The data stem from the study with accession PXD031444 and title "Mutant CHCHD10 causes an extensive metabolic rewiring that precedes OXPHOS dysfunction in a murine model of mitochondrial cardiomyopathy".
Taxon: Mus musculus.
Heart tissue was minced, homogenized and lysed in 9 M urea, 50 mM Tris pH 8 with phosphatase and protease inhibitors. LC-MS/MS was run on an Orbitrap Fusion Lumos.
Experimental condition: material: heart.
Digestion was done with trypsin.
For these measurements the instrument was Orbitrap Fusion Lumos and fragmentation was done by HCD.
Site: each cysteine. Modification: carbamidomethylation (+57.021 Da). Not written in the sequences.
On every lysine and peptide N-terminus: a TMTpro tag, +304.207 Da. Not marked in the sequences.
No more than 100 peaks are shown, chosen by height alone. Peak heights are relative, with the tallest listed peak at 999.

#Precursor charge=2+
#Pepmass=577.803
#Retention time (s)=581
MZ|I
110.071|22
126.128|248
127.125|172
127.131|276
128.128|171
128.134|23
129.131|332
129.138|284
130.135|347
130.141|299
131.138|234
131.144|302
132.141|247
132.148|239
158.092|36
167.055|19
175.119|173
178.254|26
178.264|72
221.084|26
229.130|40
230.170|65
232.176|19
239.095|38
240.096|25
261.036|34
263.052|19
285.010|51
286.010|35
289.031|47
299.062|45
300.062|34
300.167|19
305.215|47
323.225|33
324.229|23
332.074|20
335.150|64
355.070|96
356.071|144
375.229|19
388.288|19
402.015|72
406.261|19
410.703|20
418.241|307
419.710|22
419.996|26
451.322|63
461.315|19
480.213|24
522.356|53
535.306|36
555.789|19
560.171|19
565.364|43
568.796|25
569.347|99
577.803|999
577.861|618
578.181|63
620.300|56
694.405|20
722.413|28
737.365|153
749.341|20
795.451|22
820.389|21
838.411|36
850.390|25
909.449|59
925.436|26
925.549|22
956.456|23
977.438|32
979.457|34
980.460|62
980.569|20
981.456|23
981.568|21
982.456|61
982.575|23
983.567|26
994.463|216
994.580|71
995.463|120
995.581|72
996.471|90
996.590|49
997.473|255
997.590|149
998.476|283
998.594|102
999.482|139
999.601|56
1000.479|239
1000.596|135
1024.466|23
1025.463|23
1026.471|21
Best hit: TESDTAAR 0.99
Modified residues: only the fixed ones; Bonds covered: 6 of 7; From protein: Rho-associated protein kinase 2 (Rock2, P70336); Position in protein: 573-580; Species: Mus musculus; Stretches of unproven order: S3-D4
Peak annotations:
m/z 577.803: precursor^2
m/z 130.135: tag reporter
m/z 129.131: tag reporter
m/z 418.241: y4
m/z 131.144: tag reporter
m/z 130.141: tag reporter
m/z 129.138: tag reporter
m/z 127.131: tag reporter
m/z 126.128: tag reporter
m/z 132.141: tag reporter
m/z 132.148: tag reporter
m/z 131.138: tag reporter
m/z 175.119: y1
m/z 127.125: tag reporter
m/z 128.128: tag reporter
m/z 737.365: b4
m/z 909.449: b6
m/z 620.300: y6
m/z 305.215: cleaved tag
m/z 229.130: y2-NH3
m/z 535.306: b2
m/z 838.411: b5
m/z 158.092: y1-NH3
m/z 568.796: precursor-H2O^2
m/z 128.134: tag reporter
m/z 749.341: y7
m/z 406.261: b1
m/z 300.167: y3-NH3